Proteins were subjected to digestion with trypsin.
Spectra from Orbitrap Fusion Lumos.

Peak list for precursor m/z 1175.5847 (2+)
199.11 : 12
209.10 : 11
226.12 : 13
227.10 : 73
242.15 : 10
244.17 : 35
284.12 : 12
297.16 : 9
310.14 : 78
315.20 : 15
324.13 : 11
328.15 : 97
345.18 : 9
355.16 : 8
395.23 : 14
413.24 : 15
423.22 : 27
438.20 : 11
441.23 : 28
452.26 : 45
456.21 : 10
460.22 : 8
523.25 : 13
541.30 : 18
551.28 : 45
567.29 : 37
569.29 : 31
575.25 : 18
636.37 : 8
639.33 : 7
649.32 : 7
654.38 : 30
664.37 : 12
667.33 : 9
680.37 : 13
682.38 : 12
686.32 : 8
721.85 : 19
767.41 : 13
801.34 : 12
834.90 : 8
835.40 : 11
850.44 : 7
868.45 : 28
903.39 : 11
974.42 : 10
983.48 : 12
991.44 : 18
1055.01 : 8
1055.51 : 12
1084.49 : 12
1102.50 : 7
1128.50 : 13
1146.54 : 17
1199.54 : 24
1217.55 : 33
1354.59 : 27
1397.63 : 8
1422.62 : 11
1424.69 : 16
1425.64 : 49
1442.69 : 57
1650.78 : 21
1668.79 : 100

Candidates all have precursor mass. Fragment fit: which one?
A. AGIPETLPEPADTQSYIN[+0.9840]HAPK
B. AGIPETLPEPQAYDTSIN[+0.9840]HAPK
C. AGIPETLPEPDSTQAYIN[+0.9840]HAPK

Candidate B. Matching the b and y ions to the spectrum gives 13 for A, 17 for B and 13 for C.

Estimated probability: 99%
Fragment annotation:
* 199.11 = int. PE-CO
* 209.10 = int. HA
* 226.12 = int. PQ
* 227.10 = int. PE
* 242.15 = b3
* 244.17 = y2
* 297.16 = int. PQA
* 310.14 = int. PET-H2O
* 315.20 = y3
* 324.13 = int. N[+0.9840]HA
* 328.15 = int. PET
* 355.16 = int. EPQ
* 441.23 = int. IPET
* 452.26 = y4
* 460.22 = int. PQAY
* 523.25 = int. PEPQA
* 541.30 = a6
* 551.28 = b6-H2O
* 567.29 = y5
* 569.29 = b6
* 575.25 = int. PQAYD
* 654.38 = a7
* 664.37 = b7-H2O
* 667.33 = int. PETLPE
* 680.37 = y6
* 682.38 = b7
* 686.32 = int. PEPQAY
* 721.85 = y13++
* 767.41 = y7
* 834.90 = y15++
* 835.40 = y15++ M+1
* 850.44 = y8-H2O
* 868.45 = y8
* 983.48 = y9
* 1055.01 = y19++
* 1055.51 = y19++ M+1
* 1146.54 = y10
* 1424.69 = y13-H2O
* 1442.69 = y13
* 1650.78 = y15-H2O
* 1668.79 = y15